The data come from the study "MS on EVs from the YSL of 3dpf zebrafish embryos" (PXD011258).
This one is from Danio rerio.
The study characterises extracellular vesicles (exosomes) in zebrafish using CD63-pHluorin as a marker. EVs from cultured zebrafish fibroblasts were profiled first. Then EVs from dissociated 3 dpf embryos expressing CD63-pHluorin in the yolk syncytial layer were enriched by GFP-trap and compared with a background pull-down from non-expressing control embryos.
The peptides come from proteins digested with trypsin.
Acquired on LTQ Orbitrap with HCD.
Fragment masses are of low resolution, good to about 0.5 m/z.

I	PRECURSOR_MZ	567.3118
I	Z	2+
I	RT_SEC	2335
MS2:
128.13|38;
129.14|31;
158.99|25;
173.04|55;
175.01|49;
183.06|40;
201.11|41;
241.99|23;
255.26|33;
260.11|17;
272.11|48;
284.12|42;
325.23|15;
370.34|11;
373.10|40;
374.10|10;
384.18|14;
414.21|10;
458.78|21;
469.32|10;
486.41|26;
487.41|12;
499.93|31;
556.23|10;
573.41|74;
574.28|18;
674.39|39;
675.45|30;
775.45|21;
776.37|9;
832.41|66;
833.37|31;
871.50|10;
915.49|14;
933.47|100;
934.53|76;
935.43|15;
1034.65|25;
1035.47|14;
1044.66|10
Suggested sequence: VTTGTTSLTPR - very strong, 99%
Modified residues: none
Formula: C47H84N14O18
Theoretical neutral mass: 1132.6088 Da
Error: +0.2 ppm
Explained intensity: 71%
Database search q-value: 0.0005
Precursor neutral mass: 1132.609 Da
Residues the ladder does not order: none
Annotated peaks: y9 (933.47), y9 13C (934.53), y5 (573.41), y8 (832.41), a2 (173.04), y1 (175.01), y2 (272.11), b3-H2O (284.12), b2 (201.11), y3 (373.10), b2-H2O (183.06), y6 (674.39), y8 13C (833.37), y4 (486.41), y10 (1034.65), y7 (775.45), y5 13C (574.28), y9-H2O (915.49), y10 13C (1035.47), y3 13C (374.10), y4-NH3 (469.32), y5-NH3 (556.23), y7 13C (776.37)